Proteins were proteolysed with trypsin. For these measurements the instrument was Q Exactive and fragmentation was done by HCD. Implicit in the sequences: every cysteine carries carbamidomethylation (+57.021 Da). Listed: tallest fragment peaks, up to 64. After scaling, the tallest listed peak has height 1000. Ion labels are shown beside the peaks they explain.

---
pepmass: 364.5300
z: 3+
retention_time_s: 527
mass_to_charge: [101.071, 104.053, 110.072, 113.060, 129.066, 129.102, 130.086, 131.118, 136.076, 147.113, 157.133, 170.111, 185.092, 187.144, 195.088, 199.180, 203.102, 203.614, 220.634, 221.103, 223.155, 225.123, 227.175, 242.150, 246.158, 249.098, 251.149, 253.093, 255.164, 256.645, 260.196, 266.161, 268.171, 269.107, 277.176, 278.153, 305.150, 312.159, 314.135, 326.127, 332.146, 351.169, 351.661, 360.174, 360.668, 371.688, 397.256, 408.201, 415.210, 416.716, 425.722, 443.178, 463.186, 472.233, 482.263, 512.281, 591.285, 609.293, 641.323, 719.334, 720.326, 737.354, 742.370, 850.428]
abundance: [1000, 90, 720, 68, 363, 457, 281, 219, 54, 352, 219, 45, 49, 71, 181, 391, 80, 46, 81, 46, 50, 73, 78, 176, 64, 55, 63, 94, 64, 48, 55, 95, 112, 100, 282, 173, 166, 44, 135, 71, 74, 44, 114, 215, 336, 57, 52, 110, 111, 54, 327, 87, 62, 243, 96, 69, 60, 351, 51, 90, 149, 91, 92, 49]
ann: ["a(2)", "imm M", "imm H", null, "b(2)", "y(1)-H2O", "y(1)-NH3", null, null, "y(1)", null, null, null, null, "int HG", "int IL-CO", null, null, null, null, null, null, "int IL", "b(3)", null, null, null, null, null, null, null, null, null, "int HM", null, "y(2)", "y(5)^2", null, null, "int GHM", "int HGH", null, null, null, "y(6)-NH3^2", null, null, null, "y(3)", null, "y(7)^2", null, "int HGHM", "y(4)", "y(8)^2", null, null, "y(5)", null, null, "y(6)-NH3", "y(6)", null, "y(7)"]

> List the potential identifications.
GAILQHGHMK [firm, 99%]

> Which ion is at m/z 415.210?
For m/z 415.210, the assignment is y(3): the last 3 residues (HMK), charge 1+.

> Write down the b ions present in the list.
b2 and b3.